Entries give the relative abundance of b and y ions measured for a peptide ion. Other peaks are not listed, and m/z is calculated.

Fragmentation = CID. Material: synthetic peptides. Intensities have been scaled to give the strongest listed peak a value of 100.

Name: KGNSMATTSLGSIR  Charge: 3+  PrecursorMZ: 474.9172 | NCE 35
175.119	2	y1
273.174	4	y5(2+)
288.203	2	y2
316.690	5	y6(2+)
345.666	2	b7(2+)
367.214	3	y7(2+)
375.235	10	y3
387.199	8	b4
396.189	2	b8(2+)
417.738	3	y8(2+)
432.257	100	y4
439.705	8	b9(2+)
453.256	4	y9(2+)
496.247	28	b10(2+)
518.239	2	b5
524.758	13	b11(2+)
545.341	11	y5
562.292	1	y11(2+)
568.274	4	b12(2+)
589.276	3	b6
619.314	3	y12(2+)
624.816	2	b13(2+)
632.373	5	y6
647.825	4	y13(2+)
690.324	3	b7
733.420	2	y7
791.372	4	b8
878.404	7	b9

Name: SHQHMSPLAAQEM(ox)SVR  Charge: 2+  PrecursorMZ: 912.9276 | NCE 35
274.187	1	y2
353.157	19	b3
361.219	2	y3
490.216	16	b4
508.255	6	y4
510.761	1	y9(2+)
559.287	3	y10(2+)
602.803	2	y11(2+)
621.256	43	b5
637.297	9	y5
708.288	35	b6
732.822	2	b13(2+)
736.853	7	y13(2+)
765.356	16	y6
776.338	2	b14(2+)
800.882	29	y14(2+)
805.341	5	b7
825.872	2	b15(2+)
836.393	28	y7
869.412	16	y15(2+)
907.430	2	y8
989.462	20	b9
1020.514	5	y9
1060.499	15	b10
1117.567	100	y10
1188.558	7	b11
1204.599	100	y11
1317.600	12	b12
1335.640	50	y12
1464.636	3	b13
1472.698	42	y13
1600.757	6	y14
1650.736	7	b15

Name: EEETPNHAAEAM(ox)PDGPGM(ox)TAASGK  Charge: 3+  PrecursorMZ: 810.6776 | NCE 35
291.166	4	y3
362.203	4	y4
388.135	1	b3
418.203	6	y9(2+)
433.241	2	y5
446.713	6	y10(2+)
489.183	2	b4
534.288	8	y6
552.753	94	y12(2+)
554.731	3	b10(2+)
590.249	14	b11(2+)
626.271	20	y13(2+)
661.789	9	y14(2+)
663.767	81	b12(2+)
681.324	3	y7
726.311	7	y15(2+)
738.345	3	y8
761.829	4	y16(2+)
769.807	12	b14(2+)
797.348	2	y17(2+)
798.318	24	b15(2+)
835.398	12	y9
837.337	3	b7
875.355	2	b17(2+)
892.419	20	y10
908.374	2	b8
948.872	2	b18(2+)
971.425	15	y20(2+)
979.412	7	b9
999.396	3	b19(2+)
1007.446	5	y11
1021.949	5	y21(2+)
1034.915	6	b20(2+)
1070.433	10	b21(2+)
1086.470	20	y22(2+)
1104.499	100	y12
1108.454	8	b10
1113.949	4	b22(2+)
1142.460	2	b23(2+)
1179.491	10	b11
1251.534	3	y13
1326.527	34	b12
1538.606	2	b14

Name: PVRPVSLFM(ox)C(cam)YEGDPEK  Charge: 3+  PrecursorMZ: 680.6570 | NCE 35
197.128	1	b2
244.621	1	y4(2+)
275.179	1	b5(2+)
276.155	4	y2
337.653	1	y6(2+)
353.230	13	b3
373.208	51	y3
375.237	9	b7(2+)
419.185	2	y7(2+)
448.771	17	b8(2+)
450.282	3	b4
488.235	8	y4
499.200	16	y8(2+)
522.289	49	b9(2+)
545.257	28	y5
549.351	12	b5
572.718	51	y9(2+)
602.304	28	b10(2+)
636.383	14	b6
646.252	38	y10(2+)
674.299	24	y6
702.794	5	y11(2+)
746.310	7	y12(2+)
748.357	37	b12(2+)
749.467	42	b7
776.868	14	b13(2+)
795.844	2	y13(2+)
834.381	100	b14(2+)
837.362	30	y7
844.371	12	y14(2+)
882.908	2	b15(2+)
896.535	29	b8
922.421	13	y15(2+)
947.429	26	b16(2+)
971.956	5	y16(2+)
997.393	41	y8
1043.571	11	b9
1144.429	17	y9
1203.601	1	b10
1291.497	3	y10

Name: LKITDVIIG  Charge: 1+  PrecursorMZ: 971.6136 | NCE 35
401.276	1	y4
456.318	1	b4
571.345	7	b5
670.413	27	b6
783.497	69	b7
896.582	100	b8

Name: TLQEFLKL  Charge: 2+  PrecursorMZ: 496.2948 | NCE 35
215.139	33	b2
260.197	40	y2
343.198	7	b3
373.281	7	y3
389.229	40	y6(2+)
430.747	36	b7(2+)
445.771	4	y7(2+)
472.240	19	b4
520.349	11	y4
619.309	9	b5
649.392	30	y5
732.393	72	b6
777.451	100	y6
860.488	26	b7